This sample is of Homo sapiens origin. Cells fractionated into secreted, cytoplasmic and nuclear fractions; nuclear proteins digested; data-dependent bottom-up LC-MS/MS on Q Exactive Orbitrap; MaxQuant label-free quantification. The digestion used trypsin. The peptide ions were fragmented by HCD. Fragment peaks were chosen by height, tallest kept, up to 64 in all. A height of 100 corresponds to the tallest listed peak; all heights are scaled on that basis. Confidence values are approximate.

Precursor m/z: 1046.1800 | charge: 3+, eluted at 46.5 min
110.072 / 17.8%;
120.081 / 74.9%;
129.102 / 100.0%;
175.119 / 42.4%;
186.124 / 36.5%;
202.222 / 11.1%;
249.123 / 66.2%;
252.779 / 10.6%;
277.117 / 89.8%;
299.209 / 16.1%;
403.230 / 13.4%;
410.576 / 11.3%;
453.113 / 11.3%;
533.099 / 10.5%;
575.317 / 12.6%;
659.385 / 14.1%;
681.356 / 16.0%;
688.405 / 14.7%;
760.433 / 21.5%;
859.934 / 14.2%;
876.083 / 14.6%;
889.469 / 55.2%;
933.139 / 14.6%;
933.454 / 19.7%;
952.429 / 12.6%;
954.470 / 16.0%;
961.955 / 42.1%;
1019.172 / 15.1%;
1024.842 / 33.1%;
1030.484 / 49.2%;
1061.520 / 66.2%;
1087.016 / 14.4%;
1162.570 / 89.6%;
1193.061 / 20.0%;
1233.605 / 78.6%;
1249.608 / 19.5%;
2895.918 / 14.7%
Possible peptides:
#1 FELGKLM[Oxidation]ELHGEGSSSGKATGDETGAKVER [99%]
Elemental formula: C131H214N38O49S
Mass error: +1.2 ppm
Matched intensity: 75%
Backbone bonds with an ion: 16 of 29
Protein match: Small ribosomal subunit protein eS1 (RPS3A, P61247)
Location: 223-252
Neutral mass: 3135.518 Da
Order not fixed by the main ion series: F1-E2, L3-K5, M7-E8, E12-G17, G21-D22, G25-K27, V28-E29
Fragment matches: {"175.12": "y1", "403.23": "y3", "659.39": "y6", "760.43": "y7", "889.47": "y8", "1061.52": "y10", "1162.57": "y11", "1233.61": "y12", "681.36": "y13++", "933.45": "y19++", "961.96": "y20++", "1030.48": "y21++", "1087.02": "y22++", "277.12": "b2", "575.32": "b5", "688.41": "b6", "249.12": "a2", "1024.84": "parent-CH4SO+++", "186.12": "internal-GK", "299.21": "internal-LGK", "110.07": "imm. H", "120.08": "imm. F"}